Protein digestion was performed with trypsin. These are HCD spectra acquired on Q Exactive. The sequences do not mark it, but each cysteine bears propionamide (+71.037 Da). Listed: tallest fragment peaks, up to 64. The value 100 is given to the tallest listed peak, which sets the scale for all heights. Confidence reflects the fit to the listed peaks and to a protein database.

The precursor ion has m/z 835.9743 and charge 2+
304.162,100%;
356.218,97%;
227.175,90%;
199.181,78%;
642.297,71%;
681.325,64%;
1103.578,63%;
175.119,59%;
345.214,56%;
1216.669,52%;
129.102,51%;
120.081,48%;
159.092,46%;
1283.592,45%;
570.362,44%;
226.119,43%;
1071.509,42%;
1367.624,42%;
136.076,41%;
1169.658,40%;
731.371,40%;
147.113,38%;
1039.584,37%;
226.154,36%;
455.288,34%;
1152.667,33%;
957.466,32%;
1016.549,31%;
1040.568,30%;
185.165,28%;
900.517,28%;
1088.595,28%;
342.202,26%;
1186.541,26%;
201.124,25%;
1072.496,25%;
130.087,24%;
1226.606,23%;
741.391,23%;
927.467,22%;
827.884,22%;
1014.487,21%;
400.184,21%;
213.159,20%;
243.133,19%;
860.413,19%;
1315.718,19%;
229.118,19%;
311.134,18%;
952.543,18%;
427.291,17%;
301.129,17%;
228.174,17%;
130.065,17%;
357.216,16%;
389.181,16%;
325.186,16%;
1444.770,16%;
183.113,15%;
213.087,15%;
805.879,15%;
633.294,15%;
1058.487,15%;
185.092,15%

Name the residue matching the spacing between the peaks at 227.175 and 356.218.
The spacing comes out at 129.043. That corresponds to glutamate (E), residue mass 129.043.

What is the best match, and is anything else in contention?
LLEVLSGEM[+15.9949]LPKPTK - very strong, 99%

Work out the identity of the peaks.
- y1-H2O, 129.102
- y1-NH3, 130.087
- y1, 147.113
- a2, 199.181
- b2, 227.175
- int(LEV), 342.202
- y3, 345.214
- b3, 356.218
- a4, 427.291
- b4, 455.288
- y5, 570.362
- y9-CH4SO, 952.543
- y9, 1016.549
- y10-CH4SO, 1039.584
- y10, 1103.578
- y11-CH4SO, 1152.667
- y11, 1216.669
- y13, 1444.770
Probably co-isolated: KIDAAQNWLADPNGGPEGEEQIR (3+), giving y1 175.119, b3 357.216, y6 731.371, b7 741.391, y7 860.413, b8 927.467, y8 957.466, y9 1014.487, y10 1071.509